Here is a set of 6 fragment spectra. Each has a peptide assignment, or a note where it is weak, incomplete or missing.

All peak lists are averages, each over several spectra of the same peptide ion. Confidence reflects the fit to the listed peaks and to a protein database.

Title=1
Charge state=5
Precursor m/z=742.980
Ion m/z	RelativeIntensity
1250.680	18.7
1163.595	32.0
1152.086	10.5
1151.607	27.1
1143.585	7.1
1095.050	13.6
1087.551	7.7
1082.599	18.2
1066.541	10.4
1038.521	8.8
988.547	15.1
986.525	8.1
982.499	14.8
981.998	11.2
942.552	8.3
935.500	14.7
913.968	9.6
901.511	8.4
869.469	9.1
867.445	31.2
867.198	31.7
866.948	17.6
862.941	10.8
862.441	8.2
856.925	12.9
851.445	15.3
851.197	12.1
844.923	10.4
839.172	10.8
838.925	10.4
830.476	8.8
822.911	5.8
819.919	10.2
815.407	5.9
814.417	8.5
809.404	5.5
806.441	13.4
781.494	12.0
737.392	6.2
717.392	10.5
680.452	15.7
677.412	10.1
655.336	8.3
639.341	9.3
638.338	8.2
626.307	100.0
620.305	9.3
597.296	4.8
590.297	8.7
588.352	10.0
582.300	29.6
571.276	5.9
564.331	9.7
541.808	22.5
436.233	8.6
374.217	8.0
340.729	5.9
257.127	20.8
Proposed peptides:
* FVLSNGHGSM[Oxidation]LIYSLLHLTGYDLPMEELKNFR (0.90)
From protein: Transketolase 1 (tktA, P27302)
Identified fragments:
mz,ion
436.233,y(3)
564.331,y(4)
677.412,y(5)
935.500,y(7)
1066.541,y(8)
1163.595,y(9)
582.300,y(9)++
856.925,y(14)++
981.998,y(16)++
851.445,y(21)+++
571.276,b(11)-H2O++
1151.607,b(21)-H2O++
1152.086,b(21)-NH3++
374.217,internal M[Oxidation]LI
982.499,y(16)++ 13C

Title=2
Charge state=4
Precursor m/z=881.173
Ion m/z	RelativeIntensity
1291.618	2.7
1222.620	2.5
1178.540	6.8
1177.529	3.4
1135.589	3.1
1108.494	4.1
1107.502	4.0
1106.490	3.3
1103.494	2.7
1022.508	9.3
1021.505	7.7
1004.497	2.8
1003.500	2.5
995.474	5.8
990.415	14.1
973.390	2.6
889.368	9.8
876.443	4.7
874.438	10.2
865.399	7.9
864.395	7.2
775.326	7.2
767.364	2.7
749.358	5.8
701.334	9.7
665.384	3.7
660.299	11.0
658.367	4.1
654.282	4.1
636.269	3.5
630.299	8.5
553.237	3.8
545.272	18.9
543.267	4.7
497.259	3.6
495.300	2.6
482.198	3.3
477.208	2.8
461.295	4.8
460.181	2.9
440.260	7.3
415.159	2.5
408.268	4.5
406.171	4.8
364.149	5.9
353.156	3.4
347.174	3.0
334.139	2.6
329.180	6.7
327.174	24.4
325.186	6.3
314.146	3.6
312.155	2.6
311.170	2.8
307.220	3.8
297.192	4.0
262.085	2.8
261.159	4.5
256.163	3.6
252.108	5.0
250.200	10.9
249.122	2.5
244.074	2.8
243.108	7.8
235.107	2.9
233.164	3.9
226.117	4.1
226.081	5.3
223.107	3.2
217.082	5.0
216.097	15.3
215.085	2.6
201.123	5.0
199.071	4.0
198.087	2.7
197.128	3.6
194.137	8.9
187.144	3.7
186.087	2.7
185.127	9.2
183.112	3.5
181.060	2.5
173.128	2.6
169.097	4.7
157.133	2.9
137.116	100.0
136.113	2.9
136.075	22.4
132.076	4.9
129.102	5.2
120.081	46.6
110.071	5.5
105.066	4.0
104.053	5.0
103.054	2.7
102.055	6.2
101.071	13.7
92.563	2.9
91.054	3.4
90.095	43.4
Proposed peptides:
* GGHTEATIDLMTLAGFKPAGVLCELTNDDGTM[Oxidation]AR (0.40)
* GGHTEATIDLM[Oxidation]TLAGFKPAGVLCELTNDDGTMAR (0.20)
The fragments leave the site open.
Identified fragments, taking the likeliest candidate:
mz,ion
252.108,b(3)
353.156,b(4)
482.198,b(5)
553.237,b(6)
654.282,b(7)
767.364,b(8)
995.474,b(10)
876.443,b(26)+++
477.208,y(4)-NH3
636.269,b(7)-H2O
749.358,b(8)-H2O
102.055,immonium E
104.053,immonium M
110.071,immonium H
120.081,immonium F

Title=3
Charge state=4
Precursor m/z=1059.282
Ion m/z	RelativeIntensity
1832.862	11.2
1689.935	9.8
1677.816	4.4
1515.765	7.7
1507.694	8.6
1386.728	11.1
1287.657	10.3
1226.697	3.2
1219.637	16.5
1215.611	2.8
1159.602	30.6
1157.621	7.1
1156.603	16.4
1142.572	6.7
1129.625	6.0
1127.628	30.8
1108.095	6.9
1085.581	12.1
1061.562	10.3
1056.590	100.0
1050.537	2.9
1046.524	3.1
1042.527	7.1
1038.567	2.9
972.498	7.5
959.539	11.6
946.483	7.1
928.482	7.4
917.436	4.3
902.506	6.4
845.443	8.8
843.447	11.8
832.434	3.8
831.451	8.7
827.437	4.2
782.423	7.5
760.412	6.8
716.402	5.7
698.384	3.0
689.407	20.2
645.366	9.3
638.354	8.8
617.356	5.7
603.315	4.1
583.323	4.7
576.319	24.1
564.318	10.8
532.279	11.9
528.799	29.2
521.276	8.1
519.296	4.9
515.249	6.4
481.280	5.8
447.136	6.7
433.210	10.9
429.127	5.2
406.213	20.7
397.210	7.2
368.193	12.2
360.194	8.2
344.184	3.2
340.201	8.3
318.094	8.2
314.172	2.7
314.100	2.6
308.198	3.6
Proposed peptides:
* FGVEVIAETNVPLDPN[Deamidated]VHQAIAM[Oxidation]VESDDVAPGNVLGIMQK (0.90)
From protein: Protein GrpE (grpE, P09372)
Identified fragments:
mz,ion
406.213,y(3)
519.296,y(4)
576.319,y(5)
689.407,y(6)
959.539,y(9)
1056.590,y(10)
528.799,y(10)++
1127.628,y(11)
564.318,y(11)++
1226.697,y(12)
433.210,b(4)
532.279,b(5)
645.366,b(6)
716.402,b(7)
845.443,b(8)
946.483,b(9)
1159.602,b(11)
698.384,b(7)-H2O
827.437,b(8)-H2O
928.482,b(9)-H2O
1042.527,b(10)-H2O
1142.572,b(11)-NH3
314.172,internal IAE
318.094,internal SDD
368.193,internal PGNV
447.136,internal ESDD
481.280,internal PGNVL

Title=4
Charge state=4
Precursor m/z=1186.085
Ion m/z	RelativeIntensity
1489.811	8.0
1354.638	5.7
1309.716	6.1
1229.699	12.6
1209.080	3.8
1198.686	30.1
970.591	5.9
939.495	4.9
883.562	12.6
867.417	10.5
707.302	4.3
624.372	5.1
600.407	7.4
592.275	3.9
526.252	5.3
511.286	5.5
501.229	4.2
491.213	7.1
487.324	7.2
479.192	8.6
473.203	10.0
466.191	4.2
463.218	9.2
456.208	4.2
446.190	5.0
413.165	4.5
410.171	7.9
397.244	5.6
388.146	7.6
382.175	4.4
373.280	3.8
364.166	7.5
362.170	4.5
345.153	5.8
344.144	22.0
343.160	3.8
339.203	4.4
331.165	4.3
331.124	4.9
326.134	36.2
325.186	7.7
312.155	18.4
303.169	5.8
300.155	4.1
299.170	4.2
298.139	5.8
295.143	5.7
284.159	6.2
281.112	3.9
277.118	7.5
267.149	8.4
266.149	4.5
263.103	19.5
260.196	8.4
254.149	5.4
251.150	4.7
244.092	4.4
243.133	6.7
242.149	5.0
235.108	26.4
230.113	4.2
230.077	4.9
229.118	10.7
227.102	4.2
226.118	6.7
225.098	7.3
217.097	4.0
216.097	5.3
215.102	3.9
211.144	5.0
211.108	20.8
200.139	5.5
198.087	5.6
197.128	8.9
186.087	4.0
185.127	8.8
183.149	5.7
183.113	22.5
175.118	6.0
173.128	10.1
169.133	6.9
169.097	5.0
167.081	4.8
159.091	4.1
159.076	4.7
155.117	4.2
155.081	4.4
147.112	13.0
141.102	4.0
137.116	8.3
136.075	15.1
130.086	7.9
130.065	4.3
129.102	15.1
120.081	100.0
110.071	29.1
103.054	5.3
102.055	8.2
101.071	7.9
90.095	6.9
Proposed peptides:
* E[Glu->pyro-Glu]VDFFSIGTN[Deamidated]DLTQYTLAVDRGNDM[Oxidation]ISHLYQPMSPSVLNLIK (0.45)
* E[Glu->pyro-Glu]VDFFSIGTNDLTQYTLAVDRGN[Deamidated]DM[Oxidation]ISHLYQPMSPSVLNLIK (0.40)
The fragments leave the site open.
From protein: Phosphoenolpyruvate-protein phosphotransferase (ptsI, P08839)
Identified fragments, taking the likeliest candidate:
mz,ion
147.112,y(1)
260.196,y(2)
373.280,y(3)
487.324,y(4)
600.407,y(5)
883.562,y(8)
970.591,y(9)
1198.686,y(11)
1489.811,y(13)
211.108,b(2)
326.134,b(3)
473.203,b(4)
707.302,b(6)
129.102,y(1)-H2O
130.086,y(1)-NH3
1309.716,y(12)-NH3
183.113,a(2)
298.139,a(3)
266.149,internal PSV-H2O
284.159,internal PSV
344.144,internal N[Deamidated]DL
362.170,internal VDF
364.166,internal FFS-H2O
382.175,internal FFS
397.244,internal PSVL
410.171,internal DFF
511.286,internal PSVLN
624.372,internal PSVLNL
101.071,immonium Q
110.071,immonium H
120.081,immonium F
136.075,immonium Y
345.153,internal N[Deamidated]DL 13C

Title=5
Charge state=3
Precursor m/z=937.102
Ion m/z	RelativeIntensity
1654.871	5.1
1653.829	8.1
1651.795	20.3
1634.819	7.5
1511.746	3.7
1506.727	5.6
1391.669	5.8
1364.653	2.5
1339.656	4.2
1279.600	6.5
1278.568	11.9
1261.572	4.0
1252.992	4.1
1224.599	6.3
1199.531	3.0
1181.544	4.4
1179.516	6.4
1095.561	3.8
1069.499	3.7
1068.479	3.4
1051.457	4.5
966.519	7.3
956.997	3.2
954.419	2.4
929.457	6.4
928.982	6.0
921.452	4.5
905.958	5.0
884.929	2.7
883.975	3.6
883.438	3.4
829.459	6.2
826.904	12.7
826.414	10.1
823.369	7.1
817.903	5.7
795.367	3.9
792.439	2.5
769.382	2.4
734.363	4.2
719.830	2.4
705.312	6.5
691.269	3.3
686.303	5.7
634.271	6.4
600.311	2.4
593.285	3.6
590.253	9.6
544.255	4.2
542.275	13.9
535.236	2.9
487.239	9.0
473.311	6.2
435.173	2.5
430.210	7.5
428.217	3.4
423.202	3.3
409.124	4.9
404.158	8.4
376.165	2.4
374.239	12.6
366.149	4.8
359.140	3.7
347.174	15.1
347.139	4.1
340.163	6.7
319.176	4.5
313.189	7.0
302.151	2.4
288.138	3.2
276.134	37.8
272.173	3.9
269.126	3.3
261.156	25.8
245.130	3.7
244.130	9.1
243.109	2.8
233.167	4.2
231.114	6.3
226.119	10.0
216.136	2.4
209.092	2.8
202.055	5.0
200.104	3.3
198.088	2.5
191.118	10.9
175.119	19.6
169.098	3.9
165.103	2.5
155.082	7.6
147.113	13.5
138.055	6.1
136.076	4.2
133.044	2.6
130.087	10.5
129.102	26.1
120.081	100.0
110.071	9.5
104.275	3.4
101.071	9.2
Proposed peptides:
* GAFAM[Oxidation]GGM[Oxidation]AAFIPSKDEEHN[Deamidated]NQVLNK (0.50)
* GAFAM[Oxidation]GGM[Oxidation]AAFIPSKDEEHNN[Deamidated]QVLNK (0.40)
The fragments leave the site open.
From protein: Malate synthase A (aceB, P08997)
Identified fragments, taking the likeliest candidate:
mz,ion
147.113,y(1)
261.156,y(2)
374.239,y(3)
473.311,y(4)
826.904,y(14)++
883.438,y(15)++
956.997,y(16)++
276.134,b(3)
347.174,b(4)
129.102,y(1)-H2O
130.087,y(1)-NH3
244.130,y(2)-NH3
769.382,y(13)-H2O++
817.903,y(14)-H2O++
430.210,b(5)-CH4SO
544.255,b(7)-CH4SO
590.253,b(7)-H2O
101.071,a(2)
319.176,a(4)
313.189,internal PSK
347.139,internal GM[Oxidation]AA
366.149,internal FAM[Oxidation]
409.124,internal M[Oxidation]GGM[Oxidation]
428.217,internal PSKD
686.303,internal PSKDEE
110.071,immonium H
120.081,immonium F
245.130,y(2)-NH3 13C

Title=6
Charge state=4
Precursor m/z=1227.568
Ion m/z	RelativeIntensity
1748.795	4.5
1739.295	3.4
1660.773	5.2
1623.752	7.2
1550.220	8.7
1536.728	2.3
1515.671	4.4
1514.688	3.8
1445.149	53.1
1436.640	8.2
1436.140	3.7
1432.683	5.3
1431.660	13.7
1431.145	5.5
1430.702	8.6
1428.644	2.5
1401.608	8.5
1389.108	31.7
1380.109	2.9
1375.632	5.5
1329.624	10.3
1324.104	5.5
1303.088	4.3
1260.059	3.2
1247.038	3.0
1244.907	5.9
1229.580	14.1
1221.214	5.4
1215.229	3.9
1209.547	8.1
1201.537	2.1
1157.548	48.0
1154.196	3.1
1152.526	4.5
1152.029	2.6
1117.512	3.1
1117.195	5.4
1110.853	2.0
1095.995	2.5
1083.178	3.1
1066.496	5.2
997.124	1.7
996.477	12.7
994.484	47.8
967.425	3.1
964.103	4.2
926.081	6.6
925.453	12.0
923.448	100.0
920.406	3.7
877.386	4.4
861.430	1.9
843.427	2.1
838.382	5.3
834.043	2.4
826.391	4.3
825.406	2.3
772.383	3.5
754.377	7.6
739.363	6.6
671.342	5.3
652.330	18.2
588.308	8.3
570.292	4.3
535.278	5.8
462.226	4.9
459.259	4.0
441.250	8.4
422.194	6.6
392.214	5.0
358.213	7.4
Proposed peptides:
* FHHISTDEVYGDLPHPDEVNN[Deamidated]TEELPLFTETTAYAPSSPYSASK (0.55)
* FHHISTDEVYGDLPHPDEVN[Deamidated]NTEELPLFTETTAYAPSSPYSASK (0.45)
The fragments leave the site open.
From protein: dTDP-glucose 4,6-dehydratase 1 (rfbB, P37759)
Identified fragments, taking the likeliest candidate:
mz,ion
392.214,y(4)
652.330,y(6)
739.363,y(7)
826.391,y(8)
923.448,y(9)
462.226,y(9)++
994.484,y(10)
1157.548,y(11)
1329.624,y(13)
1660.773,y(16)
422.194,b(3)
535.278,b(4)
838.382,b(7)
967.425,b(8)
1066.496,b(9)
1401.608,b(12)
1514.688,b(13)
1748.795,b(15)
1152.029,b(20)++
1209.547,b(21)++
1260.059,b(22)++
1389.108,b(24)++
964.103,b(25)+++
1083.178,b(28)+++
1739.295,b(30)++
1380.109,b(24)-H2O++
1436.640,b(25)-H2O++
358.213,internal PLF
459.259,internal PLFT
588.308,internal PLFTE
1152.526,b(20)++ 13C
1515.671,b(13) 13C

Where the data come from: The material is from Escherichia coli. Precursor fragmentation: HCD.